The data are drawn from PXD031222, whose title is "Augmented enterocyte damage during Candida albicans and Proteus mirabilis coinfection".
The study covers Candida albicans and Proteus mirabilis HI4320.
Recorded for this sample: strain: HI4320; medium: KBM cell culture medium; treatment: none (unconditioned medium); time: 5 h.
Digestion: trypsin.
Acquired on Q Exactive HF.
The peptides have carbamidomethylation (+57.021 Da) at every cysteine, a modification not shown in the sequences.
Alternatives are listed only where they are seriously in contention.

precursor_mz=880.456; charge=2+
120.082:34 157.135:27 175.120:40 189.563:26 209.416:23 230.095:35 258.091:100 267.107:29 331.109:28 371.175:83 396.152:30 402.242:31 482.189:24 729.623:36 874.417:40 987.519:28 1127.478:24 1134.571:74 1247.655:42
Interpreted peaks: 120.082 (immonium F), 175.120 (y1), 371.175 (internal-PCI), 402.242 (y4), 874.417 (y8), 987.519 (y9), 1134.571 (y10), 1247.655 (y11)
Peptide call: AAPCIIFIDEIDAVGR
Confidence: 0.90
Could also be: -
PTMs: only the fixed ones; Share of listed intensity explained: 49%; Protein: ATP-dependent zinc metalloprotease FtsH (ftsH, B4F2B3); Location: 243-258; Taxon: Proteus mirabilis; Measured neutral mass: 1758.897 Da; Order not shown by the fragments: A1-I5, D9-D12, A13-G15